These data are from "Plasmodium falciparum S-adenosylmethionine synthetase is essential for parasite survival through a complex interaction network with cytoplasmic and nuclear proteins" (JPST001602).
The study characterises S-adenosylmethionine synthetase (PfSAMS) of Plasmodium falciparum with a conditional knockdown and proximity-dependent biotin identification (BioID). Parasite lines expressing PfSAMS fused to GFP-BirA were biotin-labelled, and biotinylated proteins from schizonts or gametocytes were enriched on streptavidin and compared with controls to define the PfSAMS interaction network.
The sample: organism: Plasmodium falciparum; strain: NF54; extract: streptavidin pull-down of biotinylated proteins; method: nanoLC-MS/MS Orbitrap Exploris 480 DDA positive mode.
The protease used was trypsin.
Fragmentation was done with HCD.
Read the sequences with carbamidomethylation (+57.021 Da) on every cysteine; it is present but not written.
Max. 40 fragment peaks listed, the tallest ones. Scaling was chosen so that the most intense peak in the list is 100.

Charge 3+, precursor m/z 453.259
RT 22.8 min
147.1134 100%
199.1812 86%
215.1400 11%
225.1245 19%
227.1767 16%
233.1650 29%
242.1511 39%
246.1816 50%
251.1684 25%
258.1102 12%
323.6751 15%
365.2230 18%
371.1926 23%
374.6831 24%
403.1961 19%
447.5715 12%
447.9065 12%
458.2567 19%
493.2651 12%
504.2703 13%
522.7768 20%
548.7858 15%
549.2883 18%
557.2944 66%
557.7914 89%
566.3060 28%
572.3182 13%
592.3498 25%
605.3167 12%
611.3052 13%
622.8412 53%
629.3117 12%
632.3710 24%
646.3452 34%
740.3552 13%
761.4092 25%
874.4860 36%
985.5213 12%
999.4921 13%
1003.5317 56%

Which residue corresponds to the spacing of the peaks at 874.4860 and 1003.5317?
The observed gap, 129.0457, agrees with the residue mass of glutamate (E), 129.0426.

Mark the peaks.
ion	m/z
y1	147.11
y2	246.18
y4	504.27
y5	632.37
y6	761.41
y7	874.49
y8	1003.53
y9^2	566.31
y10^2	622.84
b2	227.18
y8-18	985.52
y8-18^2	493.27
y9-18^2	557.29
y9-17^2	557.79
a2	199.18
internal-LQ	242.15
internal-QE	258.11
internal-LQE	371.19

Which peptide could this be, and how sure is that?
ILQELEKEEVK (prob. 0.99)

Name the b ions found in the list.
b2.

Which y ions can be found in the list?
y1, y2, y4, y5, y6, y7, y8, y9 and y10.

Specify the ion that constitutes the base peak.
m/z 147.1134 is y1: the last residue (K), charge 1+.

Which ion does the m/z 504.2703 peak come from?
The ion y4 gives the peak at m/z 504.2703; it corresponds to the last 4 residues (EEVK), charge 1+.